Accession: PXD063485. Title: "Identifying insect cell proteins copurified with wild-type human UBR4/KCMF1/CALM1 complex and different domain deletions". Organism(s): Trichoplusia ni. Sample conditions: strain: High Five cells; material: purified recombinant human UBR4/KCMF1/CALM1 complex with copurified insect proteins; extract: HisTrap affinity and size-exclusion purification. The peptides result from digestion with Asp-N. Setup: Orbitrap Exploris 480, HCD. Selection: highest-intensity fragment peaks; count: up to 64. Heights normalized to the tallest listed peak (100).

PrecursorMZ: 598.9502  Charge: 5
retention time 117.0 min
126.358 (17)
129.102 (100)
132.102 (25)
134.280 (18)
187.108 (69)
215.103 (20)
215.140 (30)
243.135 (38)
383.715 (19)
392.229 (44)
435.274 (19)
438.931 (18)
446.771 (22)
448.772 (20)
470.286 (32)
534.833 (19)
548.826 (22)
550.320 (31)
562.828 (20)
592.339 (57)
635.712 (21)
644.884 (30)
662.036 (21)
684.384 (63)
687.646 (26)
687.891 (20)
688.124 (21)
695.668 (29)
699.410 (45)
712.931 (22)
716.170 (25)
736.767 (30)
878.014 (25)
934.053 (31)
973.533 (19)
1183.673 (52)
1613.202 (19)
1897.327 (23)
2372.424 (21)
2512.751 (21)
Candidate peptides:
* DVARNKVLEVLESIKIPIEAKREDLL (prob. 90%)
Modified residues: none; Formula: C133H232N36O41; Share of listed intensity explained: 51%; Protein's organism: Trichoplusia ni; Measured neutral mass: 2989.715 Da; Residues whose order the peaks leave open: D1-V2, A3-K6, E9-V10, L11-I14, K15-I16, E19-L25
Interpreted peaks: 132.10 -> y1, 187.11 -> a2, 215.10 -> b2, 215.14 -> LE-CO internal, 243.14 -> LE internal, 383.72 -> b7-NH3²⁺, 392.23 -> b7²⁺, 448.77 -> b8²⁺, 470.29 -> ARNK internal, 562.83 -> b10²⁺, 592.34 -> y10²⁺, 635.71 -> b17³⁺, 684.38 -> b6, 712.93 -> y12²⁺, 736.77 -> y19³⁺, 934.05 -> y16²⁺, 973.53 -> y8, 1183.67 -> y10